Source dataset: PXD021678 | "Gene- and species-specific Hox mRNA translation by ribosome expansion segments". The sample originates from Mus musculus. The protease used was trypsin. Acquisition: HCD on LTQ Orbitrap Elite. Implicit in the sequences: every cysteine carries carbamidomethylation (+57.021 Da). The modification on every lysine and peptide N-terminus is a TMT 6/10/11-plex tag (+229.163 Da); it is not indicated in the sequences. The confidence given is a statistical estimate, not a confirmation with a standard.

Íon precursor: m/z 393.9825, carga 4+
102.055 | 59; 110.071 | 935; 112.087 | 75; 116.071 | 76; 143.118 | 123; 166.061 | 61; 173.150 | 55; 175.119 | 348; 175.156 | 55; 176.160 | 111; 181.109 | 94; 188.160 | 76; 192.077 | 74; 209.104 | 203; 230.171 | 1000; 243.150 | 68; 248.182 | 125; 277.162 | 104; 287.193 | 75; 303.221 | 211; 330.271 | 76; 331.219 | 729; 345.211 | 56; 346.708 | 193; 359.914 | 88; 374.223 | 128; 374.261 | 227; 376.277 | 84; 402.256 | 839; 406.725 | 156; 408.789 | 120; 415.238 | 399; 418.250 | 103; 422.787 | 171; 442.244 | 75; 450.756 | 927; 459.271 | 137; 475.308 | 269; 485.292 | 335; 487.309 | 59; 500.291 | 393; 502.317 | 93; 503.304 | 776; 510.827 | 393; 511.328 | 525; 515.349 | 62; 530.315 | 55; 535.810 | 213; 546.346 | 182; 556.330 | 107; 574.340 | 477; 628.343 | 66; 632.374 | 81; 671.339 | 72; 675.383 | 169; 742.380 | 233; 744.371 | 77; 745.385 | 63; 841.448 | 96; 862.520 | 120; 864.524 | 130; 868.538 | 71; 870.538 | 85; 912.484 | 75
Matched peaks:
- 110.071: imm H
- 112.087: imm R-NH3
- 175.119: y1
- 181.109: AH-CO internal
- 209.104: AH internal
- 230.171: intact tag
- 277.162: y4(3+)
- 303.221: a1
- 331.219: b1
- 346.708: y3(2+)
- 374.261: a2
- 402.256: b2
- 406.725: y4-NH3(2+)
- 415.238: y4(2+)
- 442.244: y5-NH3(2+)
- 450.756: y5(2+)
- 475.308: a3
- 485.292: b3-H2O
- 500.291: y6(2+)
- 503.304: b3
- 515.349: y2-NH3
- 535.810: y7(2+)
- 546.346: a4
- 556.330: b4-H2O
- 574.340: b4
- 675.383: y3-NH3
What it could be:
1. TATAVAHCKR 99%
Mods: only the fixed ones; Calculated monoisotopic mass: 1571.8972 Da; Error: +2.4 ppm; Share of listed intensity explained: 69%; Cleavages seen: 8 of 9; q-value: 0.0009; Protein match: Small ribosomal subunit protein uS9 (Rps16, P14131); Location: 18-27; Organism: Mus musculus; Measured neutral mass: 1571.901 Da